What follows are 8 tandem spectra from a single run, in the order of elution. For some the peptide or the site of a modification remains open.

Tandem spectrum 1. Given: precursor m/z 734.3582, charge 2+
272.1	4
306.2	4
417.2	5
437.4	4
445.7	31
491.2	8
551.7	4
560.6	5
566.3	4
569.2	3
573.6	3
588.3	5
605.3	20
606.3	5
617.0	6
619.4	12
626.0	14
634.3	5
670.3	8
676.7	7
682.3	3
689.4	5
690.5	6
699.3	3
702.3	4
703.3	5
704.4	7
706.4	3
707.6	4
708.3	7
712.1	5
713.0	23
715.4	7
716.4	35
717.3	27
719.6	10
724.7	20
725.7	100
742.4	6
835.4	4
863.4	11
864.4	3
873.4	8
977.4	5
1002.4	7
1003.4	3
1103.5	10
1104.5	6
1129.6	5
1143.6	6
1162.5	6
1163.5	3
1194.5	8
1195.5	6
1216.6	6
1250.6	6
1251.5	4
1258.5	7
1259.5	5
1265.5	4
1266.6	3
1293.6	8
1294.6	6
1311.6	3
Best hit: SLFTERENGQMR (90%)
Neutral mass: 1466.702 Da
Fragment ions: [(725.7, "precursor-H2O++"), (716.4, "b6-H2O"), (445.7, "y7++"), (605.3, "y5"), (863.4, "b7"), (1103.5, "y9-NH3"), (1293.6, "b11"), (491.2, "y4"), (873.4, "y7-NH3"), (1002.4, "y8-NH3"), (1162.5, "b10"), (1104.5, "y9-NH3 isotope"), (1250.6, "y10-NH3"), (1294.6, "b11 isotope"), (588.3, "y5-NH3"), (417.2, "y3-NH3"), (606.3, "y5 isotope"), (977.4, "b8"), (634.3, "y10++"), (835.4, "a7"), (306.2, "y2"), (1265.5, "a11"), (1251.5, "y10-NH3 isotope"), (1163.5, "b10 isotope"), (864.4, "b7 isotope"), (706.4, "a6"), (1003.4, "y8-NH3 isotope")]

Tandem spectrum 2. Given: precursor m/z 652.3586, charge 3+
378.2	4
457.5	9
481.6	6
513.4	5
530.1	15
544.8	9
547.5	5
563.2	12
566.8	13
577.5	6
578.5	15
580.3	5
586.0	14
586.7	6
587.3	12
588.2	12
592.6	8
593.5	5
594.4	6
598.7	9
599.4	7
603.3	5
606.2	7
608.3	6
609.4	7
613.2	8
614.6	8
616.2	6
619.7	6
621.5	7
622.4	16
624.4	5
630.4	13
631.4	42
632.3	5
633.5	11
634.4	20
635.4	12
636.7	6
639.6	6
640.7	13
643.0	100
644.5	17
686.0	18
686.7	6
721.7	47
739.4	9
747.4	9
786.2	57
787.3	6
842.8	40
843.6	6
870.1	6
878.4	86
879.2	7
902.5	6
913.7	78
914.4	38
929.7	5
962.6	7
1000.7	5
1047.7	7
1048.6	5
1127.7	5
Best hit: KAALEAAEQERLQAAQAR at M+1 (98%)
Neutral mass: 1954.054 Da (M+1 peak)
Fragment ions: [(878.4, "y16++"), (913.7, "y17++ or y8"), (786.2, "y14++"), (721.7, "y13++"), (842.8, "y15++"), (686.0, "y12++"), (644.5, "y6"), (586.0, "y10++ or y16+++"), (739.4, "y7-H2O"), (599.4, "b11++")]

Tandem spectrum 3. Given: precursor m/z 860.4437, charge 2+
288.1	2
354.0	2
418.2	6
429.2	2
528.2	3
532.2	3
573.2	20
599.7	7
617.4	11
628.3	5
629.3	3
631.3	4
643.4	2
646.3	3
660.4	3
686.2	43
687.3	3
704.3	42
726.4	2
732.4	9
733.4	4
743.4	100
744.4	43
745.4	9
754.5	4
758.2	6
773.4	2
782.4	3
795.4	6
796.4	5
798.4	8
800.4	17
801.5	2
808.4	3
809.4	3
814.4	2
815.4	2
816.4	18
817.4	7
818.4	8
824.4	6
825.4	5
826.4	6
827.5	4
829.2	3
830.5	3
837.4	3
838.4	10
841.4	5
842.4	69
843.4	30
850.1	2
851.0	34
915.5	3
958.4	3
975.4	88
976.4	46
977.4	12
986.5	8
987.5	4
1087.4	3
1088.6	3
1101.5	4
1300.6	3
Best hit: FAELRDAGDPVETAAR at M+2 (90%)
Neutral mass: 1718.873 Da (M+2 peak)
Fragment ions: [(743.4, "y7"), (975.4, "b9"), (842.4, "b8-H2O"), (976.4, "b9 isotope"), (686.2, "y13++"), (744.4, "y7 isotope"), (704.3, "a6"), (843.4, "b8-H2O isotope"), (617.4, "b5"), (732.4, "b6"), (986.5, "y10"), (418.2, "y4"), (628.3, "y6-H2O"), (841.4, "y8-NH3"), (733.4, "b6 isotope"), (1101.5, "y11"), (987.5, "y10 isotope"), (646.3, "y6"), (958.4, "b9-NH3"), (915.5, "y9"), (1300.6, "b12"), (726.4, "y7-NH3")]

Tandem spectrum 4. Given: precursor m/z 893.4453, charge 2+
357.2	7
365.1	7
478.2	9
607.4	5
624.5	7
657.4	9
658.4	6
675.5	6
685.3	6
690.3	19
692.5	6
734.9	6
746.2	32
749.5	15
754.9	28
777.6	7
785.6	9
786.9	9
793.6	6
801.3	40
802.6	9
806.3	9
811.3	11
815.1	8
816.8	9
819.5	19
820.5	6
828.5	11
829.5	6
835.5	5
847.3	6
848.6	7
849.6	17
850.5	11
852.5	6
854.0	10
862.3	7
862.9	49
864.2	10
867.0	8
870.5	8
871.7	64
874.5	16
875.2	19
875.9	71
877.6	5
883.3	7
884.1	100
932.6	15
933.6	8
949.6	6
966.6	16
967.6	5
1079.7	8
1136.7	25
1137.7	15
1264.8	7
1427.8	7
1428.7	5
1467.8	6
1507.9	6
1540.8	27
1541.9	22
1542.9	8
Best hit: YIEN[Deamidated]QGFFQYHLPK at M+1 (80%) / YIENQGFFQYHLPK at M+2 (5%)
Neutral mass: 1784.876 Da (M+1 peak)
Fragment ions under the best match: [(884.1, "precursor-H2O++"), (746.2, "y12-H2O++"), (754.9, "y12++"), (1136.7, "y9"), (690.3, "y11++"), (932.6, "y7"), (1137.7, "y9 isotope"), (657.4, "y5"), (785.6, "y6"), (802.6, "y13-H2O++"), (933.6, "y7 isotope"), (1079.7, "y8"), (357.2, "y3"), (1264.8, "y10"), (835.5, "b7-H2O")]

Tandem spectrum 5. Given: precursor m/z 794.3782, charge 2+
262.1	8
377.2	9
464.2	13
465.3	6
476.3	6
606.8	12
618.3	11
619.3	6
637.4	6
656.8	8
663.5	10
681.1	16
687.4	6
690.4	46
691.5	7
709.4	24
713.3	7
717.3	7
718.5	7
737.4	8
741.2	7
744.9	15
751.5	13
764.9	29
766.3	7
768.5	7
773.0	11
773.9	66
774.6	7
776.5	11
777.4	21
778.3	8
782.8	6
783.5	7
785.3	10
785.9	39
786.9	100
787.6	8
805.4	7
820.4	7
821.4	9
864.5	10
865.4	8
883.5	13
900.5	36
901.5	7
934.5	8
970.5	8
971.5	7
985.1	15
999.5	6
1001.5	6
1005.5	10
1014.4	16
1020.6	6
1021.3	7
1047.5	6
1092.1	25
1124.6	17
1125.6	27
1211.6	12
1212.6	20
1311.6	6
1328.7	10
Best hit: [Carbamyl]-GYISPYFVNNQDK (35%)
Neutral mass: 1586.742 Da
Fragment ions: [(1124.6, "y9"), (744.9, "y12++"), (464.2, "b4"), (606.8, "y10++"), (1211.6, "y10"), (618.3, "y5"), (864.5, "y7"), (785.3, "precursor-H2O++"), (377.2, "b3"), (262.1, "y2"), (970.5, "b8"), (717.3, "y6"), (619.3, "y5 isotope")]

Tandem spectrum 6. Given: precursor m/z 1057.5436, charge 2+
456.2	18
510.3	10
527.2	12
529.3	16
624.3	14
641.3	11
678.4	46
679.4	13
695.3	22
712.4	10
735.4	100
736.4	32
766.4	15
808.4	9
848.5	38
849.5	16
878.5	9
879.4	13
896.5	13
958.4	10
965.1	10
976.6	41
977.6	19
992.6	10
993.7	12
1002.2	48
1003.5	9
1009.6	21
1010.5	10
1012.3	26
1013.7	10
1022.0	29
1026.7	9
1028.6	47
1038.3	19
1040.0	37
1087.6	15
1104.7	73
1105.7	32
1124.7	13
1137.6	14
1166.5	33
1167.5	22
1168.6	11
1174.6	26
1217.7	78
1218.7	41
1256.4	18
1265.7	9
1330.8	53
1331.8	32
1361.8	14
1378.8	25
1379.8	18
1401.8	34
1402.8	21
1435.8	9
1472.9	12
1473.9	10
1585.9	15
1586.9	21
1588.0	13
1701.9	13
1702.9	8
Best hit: APGWDNAALLQQLGPASFTR at M+1 (90%)
Neutral mass: 2113.073 Da (M+1 peak)
Fragment ions: [(735.4, "y7"), (1217.7, "y11"), (1104.7, "y10"), (1330.8, "y12"), (678.4, "y6"), (1218.7, "y11 isotope"), (976.6, "y9"), (848.5, "y8"), (1401.8, "y13"), (736.4, "y7 isotope"), (1105.7, "y10 isotope"), (1331.8, "y12 isotope"), (1378.8, "b13"), (695.3, "b7-NH3"), (1402.8, "y13 isotope"), (1586.9, "y15"), (1009.6, "b10"), (977.6, "y9 isotope"), (1379.8, "b13 isotope"), (849.5, "y8 isotope"), (1087.6, "y10-NH3"), (1585.9, "b16-H2O"), (766.4, "b8-NH3"), (624.3, "b6-NH3"), (1361.8, "b13-NH3"), (1137.6, "b11"), (679.4, "y6 isotope"), (1701.9, "y16"), (896.5, "b9"), (879.4, "b9-NH3"), (1588.0, "y15 isotope"), (527.2, "b5"), (1472.9, "y14"), (641.3, "b6"), (1010.5, "b10 isotope"), (510.3, "y4"), (992.6, "b10-NH3"), (1473.9, "y14 isotope"), (712.4, "b7"), (878.5, "b9-H2O"), (1265.7, "b12"), (1435.8, "b14"), (1702.9, "y16 isotope")]

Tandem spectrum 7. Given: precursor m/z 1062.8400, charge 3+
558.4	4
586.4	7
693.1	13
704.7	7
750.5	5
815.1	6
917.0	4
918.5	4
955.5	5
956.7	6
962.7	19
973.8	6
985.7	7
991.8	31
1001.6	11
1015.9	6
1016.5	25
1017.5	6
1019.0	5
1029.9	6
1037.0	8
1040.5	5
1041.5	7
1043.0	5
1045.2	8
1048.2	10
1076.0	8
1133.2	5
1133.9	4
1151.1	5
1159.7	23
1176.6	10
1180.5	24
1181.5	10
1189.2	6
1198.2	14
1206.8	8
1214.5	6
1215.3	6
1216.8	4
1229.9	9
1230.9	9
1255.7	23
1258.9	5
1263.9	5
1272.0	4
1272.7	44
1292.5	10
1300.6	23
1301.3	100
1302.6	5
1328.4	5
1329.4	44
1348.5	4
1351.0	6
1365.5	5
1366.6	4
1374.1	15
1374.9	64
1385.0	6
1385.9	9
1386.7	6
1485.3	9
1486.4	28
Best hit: TISHFGPEGNDFAALEDLFRQ[Deamidated]YGETGTGR (45%) / TISHFGPEGN[Deamidated]DFAALEDLFRQYGETGTGR (15%)
Neutral mass: 3185.498 Da
Fragment ions under the best match: [(1301.3, "y24++"), (1374.9, "y25++"), (1272.7, "y11"), (991.8, "y27+++"), (1016.5, "y18++"), (1255.7, "b22++ or y11-NH3"), (1159.7, "y21++"), (962.7, "y26+++"), (1292.5, "y24-H2O++"), (1385.9, "y12"), (586.4, "b5"), (1386.7, "y12 isotope"), (1302.6, "b12")]

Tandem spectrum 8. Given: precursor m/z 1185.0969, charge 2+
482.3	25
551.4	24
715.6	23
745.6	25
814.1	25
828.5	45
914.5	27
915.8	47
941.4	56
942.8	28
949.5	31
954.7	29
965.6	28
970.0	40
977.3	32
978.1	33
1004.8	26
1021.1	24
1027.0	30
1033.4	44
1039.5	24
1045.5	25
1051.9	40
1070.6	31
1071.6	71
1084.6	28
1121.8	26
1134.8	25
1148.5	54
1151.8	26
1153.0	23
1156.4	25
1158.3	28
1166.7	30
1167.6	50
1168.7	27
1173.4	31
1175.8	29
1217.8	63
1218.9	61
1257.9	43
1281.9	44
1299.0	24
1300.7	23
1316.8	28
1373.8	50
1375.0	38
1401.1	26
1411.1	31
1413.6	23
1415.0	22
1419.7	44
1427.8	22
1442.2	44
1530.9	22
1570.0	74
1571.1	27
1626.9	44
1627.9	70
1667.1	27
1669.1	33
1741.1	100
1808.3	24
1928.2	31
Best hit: AGTIVWNGPVGVFEFDAFAGGTR at M+1 (90%)
Neutral mass: 2368.179 Da (M+1 peak)
Fragment ions: [(1741.1, "y17"), (1570.0, "y15"), (1217.8, "y11"), (1218.9, "y11 isotope"), (941.4, "y9"), (1373.8, "y13"), (1626.9, "y16"), (1070.6, "y10"), (1175.8, "precursor-H2O++"), (1316.8, "y12"), (1571.1, "y15 isotope"), (1151.8, "b12"), (1004.8, "y19-H2O++"), (814.1, "y16++"), (1134.8, "b12-NH3"), (1299.0, "b13"), (1153.0, "b12 isotope"), (1427.8, "b14")]

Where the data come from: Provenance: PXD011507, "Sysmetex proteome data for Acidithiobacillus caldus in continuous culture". Sample origin: Acidithiobacillus caldus. Reference proteome of the acidophilic sulfur-oxidising bacterium Acidithiobacillus caldus grown axenically in continuous culture, part of a biomining project studying planktonic and biofilm cells of single and mixed acidophile cultures on chalcopyrite. Acetone-precipitated proteins dissolved in urea/thiourea, reduced with DTT, alkylated with iodoacetamide, digested with LysC then trypsin, desalted on STAGE tips; nano-LC with a 180 min gradient, Orbitrap MS/MS, positive mode, data-dependent acquisition. Conditions of this sample: strain: DSM 8584; genome: GCF_000175575.2; setting: axenic continuous culture, 38 °C; medium: Mackintosh basal salt medium with 5 mM potassium tetrathionate, pH 2.0. Proteins were digested with trypsin. Run on LTQ Orbitrap Elite, fragmented with CID. Fragment masses are of low resolution, good to about 0.5 m/z.